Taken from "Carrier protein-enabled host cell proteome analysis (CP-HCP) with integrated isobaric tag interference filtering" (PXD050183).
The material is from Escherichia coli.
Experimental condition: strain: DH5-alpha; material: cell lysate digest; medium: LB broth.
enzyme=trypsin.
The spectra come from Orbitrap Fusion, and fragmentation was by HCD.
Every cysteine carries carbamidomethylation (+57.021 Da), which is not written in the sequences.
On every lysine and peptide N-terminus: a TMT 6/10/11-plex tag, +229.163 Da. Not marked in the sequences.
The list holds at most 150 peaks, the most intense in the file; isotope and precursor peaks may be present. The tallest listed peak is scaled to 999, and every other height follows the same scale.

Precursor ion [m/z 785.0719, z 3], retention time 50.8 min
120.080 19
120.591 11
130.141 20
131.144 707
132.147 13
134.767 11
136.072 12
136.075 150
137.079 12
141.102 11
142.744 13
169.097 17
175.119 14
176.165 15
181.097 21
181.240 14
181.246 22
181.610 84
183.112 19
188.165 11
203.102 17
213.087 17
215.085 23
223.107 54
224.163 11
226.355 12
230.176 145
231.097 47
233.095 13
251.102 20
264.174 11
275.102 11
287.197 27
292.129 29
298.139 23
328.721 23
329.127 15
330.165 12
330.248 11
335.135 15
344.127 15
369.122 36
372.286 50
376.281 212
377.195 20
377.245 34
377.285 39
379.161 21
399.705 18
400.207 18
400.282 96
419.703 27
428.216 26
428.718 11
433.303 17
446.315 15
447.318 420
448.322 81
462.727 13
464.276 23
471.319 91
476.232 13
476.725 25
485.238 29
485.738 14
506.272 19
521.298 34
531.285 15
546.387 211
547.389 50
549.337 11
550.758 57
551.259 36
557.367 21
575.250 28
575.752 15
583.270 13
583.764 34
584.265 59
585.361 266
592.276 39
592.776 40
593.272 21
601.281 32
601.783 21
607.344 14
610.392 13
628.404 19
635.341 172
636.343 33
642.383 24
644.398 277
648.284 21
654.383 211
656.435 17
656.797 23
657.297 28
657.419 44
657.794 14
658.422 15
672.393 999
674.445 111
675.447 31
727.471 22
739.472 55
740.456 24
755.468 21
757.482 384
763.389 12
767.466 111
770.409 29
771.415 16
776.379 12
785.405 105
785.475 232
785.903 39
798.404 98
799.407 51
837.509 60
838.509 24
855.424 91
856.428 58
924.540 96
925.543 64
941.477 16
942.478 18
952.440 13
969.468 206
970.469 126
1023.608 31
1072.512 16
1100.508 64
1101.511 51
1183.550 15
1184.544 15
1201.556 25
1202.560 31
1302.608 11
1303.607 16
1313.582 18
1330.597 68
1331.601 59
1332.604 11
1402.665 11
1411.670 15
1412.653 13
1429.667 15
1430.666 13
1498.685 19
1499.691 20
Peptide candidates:
* FSGNYGNMTEVSYQVAK [99%]
Elemental formula: C99[13C]8H163N23[15N]2O32S; Precursor mass error: +4.8 ppm; Cleavages seen: 16 of 16; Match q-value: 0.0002; From protein: Protein YdgH (ydgH, P76177); Species: Escherichia coli; Stretches of unproven order: none
Fragment matches:
m/z 376.281: y1
m/z 447.318: y2
m/z 224.163: y2 2+
m/z 546.387: y3
m/z 674.445: y4
m/z 837.509: y5
m/z 924.540: y6
m/z 1023.608: y7
m/z 377.245: b1
m/z 464.276: b2
m/z 521.298: b3
m/z 635.341: b4
m/z 798.404: b5
m/z 855.424: b6
m/z 969.468: b7
m/z 1100.508: b8
m/z 1201.556: b9
m/z 1330.597: b10
m/z 1429.667: b11
m/z 656.435: y4-H2O
m/z 657.419: y4-NH3
m/z 952.440: b7-NH3
m/z 1183.550: b9-H2O
m/z 1184.544: b9-NH3
m/z 1313.582: b10-NH3
m/z 1411.670: b11-H2O
m/z 1412.653: b11-NH3
m/z 1498.685: b12-H2O
m/z 1499.691: b12-NH3
m/z 607.344: a4
m/z 770.409: a5
m/z 941.477: a7
m/z 1072.512: a8
m/z 1302.608: a10
m/z 330.165: TEV internal
m/z 335.135: GNY internal
m/z 379.161: SYQ internal
m/z 120.080: F immonium
m/z 136.075: Y immonium
m/z 130.141: reporter ion
m/z 131.144: reporter ion
m/z 132.147: reporter ion M+1
m/z 137.079: Y immonium M+1
m/z 377.285: y1 M+1
m/z 448.322: y2 M+1
m/z 547.389: y3 M+1
m/z 636.343: b4 M+1
m/z 658.422: y4-NH3 M+1
m/z 675.447: y4 M+1
m/z 771.415: a5 M+1
m/z 799.407: b5 M+1
m/z 838.509: y5 M+1
m/z 856.428: b6 M+1
m/z 925.543: y6 M+1
m/z 942.478: a7 M+1
m/z 970.469: b7 M+1
m/z 1101.511: b8 M+1
m/z 1202.560: b9 M+1
m/z 1303.607: a10 M+1
m/z 1331.601: b10 M+1
m/z 1332.604: b10 M+2
m/z 1430.666: b11 M+1